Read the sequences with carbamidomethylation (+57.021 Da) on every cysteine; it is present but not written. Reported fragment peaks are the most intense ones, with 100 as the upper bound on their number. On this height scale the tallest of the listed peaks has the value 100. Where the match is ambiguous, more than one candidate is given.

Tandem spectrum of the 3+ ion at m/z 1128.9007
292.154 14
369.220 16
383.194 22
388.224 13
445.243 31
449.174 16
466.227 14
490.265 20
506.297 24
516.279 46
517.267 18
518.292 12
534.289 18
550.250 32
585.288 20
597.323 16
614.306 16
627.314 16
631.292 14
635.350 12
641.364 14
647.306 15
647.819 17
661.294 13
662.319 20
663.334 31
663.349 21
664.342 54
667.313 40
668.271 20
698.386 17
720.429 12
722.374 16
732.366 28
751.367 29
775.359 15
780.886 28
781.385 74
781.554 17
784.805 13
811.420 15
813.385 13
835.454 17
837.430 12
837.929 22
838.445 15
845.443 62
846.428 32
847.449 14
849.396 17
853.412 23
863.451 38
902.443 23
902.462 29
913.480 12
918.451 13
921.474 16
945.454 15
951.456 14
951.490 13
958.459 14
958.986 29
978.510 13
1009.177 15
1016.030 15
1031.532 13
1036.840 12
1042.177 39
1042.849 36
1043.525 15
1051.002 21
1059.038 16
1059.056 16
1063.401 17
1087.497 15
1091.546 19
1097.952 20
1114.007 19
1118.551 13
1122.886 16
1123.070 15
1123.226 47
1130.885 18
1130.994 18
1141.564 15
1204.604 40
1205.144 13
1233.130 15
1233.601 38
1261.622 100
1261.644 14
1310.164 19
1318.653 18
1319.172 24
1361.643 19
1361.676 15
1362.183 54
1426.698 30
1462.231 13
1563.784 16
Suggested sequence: LFTTAESLGGYESLIELPAVMTHASVPEEHR
Estimated confidence: 0.90
PTMs: none
Molecular formula: C150H234N38O49S
Calculated monoisotopic mass: 3383.6708 Da
Share of listed intensity explained: 35%
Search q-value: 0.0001
Order taken from the database: L1-F2, T3-A5, S7-L8, E12-E16, A19-V20, M21-A24, P27-R31
Peak assignments: b4-H2O 445.243 | a5 506.297 | b5-H2O 516.279 | b5 534.289 | y11++ 647.306 | b6 663.334 | y5 667.313 | y13++ 732.366 | y14++ 780.886 | a8 835.454 | y15++ 837.430 | y15++ 13C 837.929 | b8-H2O 845.443 | y7 853.412 | b8 863.451 | b9-H2O 902.462 | y29+++ 1042.177 | prec-H2O+++ 1122.886 | y20++ 1123.070 | prec-NH3+++ 1123.226 | y21++ 1204.604 | y22++ 1233.130 | y23++ 1261.622 | b25++ 1310.164 | y25++ 1361.676

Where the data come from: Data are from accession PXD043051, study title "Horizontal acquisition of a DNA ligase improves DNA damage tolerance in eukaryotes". Sample species: Adineta vaga. Sample conditions: material: whole animal soluble protein extract. For digestion, trypsin was used. The data come from timsTOF Pro.